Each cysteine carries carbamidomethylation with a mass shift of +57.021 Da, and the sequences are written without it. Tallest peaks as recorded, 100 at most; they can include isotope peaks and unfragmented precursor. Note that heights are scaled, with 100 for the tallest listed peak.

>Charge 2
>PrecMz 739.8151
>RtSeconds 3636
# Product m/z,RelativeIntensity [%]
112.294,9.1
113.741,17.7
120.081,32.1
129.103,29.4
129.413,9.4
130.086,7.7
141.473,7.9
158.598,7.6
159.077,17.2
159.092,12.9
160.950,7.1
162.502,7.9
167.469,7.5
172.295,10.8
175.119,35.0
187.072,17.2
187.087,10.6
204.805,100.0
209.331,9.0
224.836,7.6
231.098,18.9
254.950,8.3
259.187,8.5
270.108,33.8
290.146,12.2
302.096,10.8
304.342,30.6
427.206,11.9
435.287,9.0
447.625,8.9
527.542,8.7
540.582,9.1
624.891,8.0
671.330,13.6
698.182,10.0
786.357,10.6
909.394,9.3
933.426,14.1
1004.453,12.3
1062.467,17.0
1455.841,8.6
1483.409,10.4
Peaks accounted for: y(1) 175.119, y(2) 290.146, y(3) 427.206, y(5) 671.330, y(6) 786.357, y(7) 933.426, y(8) 1062.467, b(2) 187.072, b(3)-H2O 270.108, a(2) 159.077, imm(F) 120.081
Peptide call: DATEEFDMLHDR
Assignment confidence: high, 99%
Formula: C61H91N17O24S
Precursor error: +0.9 ppm
Matched intensity: 33%
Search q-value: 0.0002
Precursor neutral mass: 1477.616 Da
Residues whose order the peaks leave open: D1-A2, T3-E4, M8-L9

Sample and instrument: Peptides were generated by digestion with trypsin. Instrument = Q Exactive.